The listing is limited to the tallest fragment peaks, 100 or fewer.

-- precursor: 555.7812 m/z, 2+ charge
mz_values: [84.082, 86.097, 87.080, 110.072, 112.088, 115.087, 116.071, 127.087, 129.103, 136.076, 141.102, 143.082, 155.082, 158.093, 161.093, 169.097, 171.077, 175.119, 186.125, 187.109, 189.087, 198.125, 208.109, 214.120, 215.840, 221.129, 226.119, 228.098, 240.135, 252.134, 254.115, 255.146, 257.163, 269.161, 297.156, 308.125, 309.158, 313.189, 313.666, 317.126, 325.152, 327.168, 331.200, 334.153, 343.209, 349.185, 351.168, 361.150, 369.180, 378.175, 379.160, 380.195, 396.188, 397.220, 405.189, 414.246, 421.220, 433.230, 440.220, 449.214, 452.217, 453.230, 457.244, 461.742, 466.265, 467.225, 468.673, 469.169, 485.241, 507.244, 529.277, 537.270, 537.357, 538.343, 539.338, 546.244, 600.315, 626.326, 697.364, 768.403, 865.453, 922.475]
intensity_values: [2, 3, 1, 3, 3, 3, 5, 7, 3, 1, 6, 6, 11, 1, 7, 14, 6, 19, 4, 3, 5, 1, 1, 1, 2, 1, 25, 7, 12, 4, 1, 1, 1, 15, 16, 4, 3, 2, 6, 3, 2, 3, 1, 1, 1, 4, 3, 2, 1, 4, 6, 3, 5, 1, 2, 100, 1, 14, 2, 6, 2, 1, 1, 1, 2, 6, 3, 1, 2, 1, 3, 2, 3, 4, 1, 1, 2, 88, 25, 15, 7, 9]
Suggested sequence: STGPAAPDPAAR, probability 0.99
Mods: none | Chemical formula: C46H75N15O17 | Share of listed intensity explained: 78% | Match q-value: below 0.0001 | Organism: Frankia alni | Precursor neutral mass: 1109.548 Da
What each peak is: {"y1": 175.119, "y4": 414.246, "y5": 529.277, "y6": 626.326, "y6(2+)": 313.666, "y7": 697.364, "y7(2+)": 349.185, "y8": 768.403, "y9": 865.453, "y9(2+)": 433.230, "y10": 922.475, "y10(2+)": 461.742, "b2": 189.087, "b6": 485.241, "y1-NH3": 158.093, "y4-NH3": 397.220, "y10-NH3(2+)": 453.230, "b2-H2O": 171.077, "b3-H2O": 228.098, "b4-H2O": 325.152, "b5-H2O": 396.188, "b6-H2O": 467.225, "a2": 161.093, "a6": 457.244, "int. AA-CO": 115.087, "int. GP-CO": 127.087, "int. PA-CO": 141.102, "int. AA": 143.082, "int. GP": 155.082, "int. PA": 169.097, "int. GPA": 226.119, "int. PAA": 240.135, "int. GPAA": 297.156, "int. TGPA": 327.168, "int. PAAPD": 452.217, "imm(R-NH3)": 112.088}

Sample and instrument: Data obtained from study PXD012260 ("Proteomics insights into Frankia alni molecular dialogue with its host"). The biological source of the sample is Frankia alni ACN14a. Protein digestion was performed with trypsin. Which instrument? Q Exactive.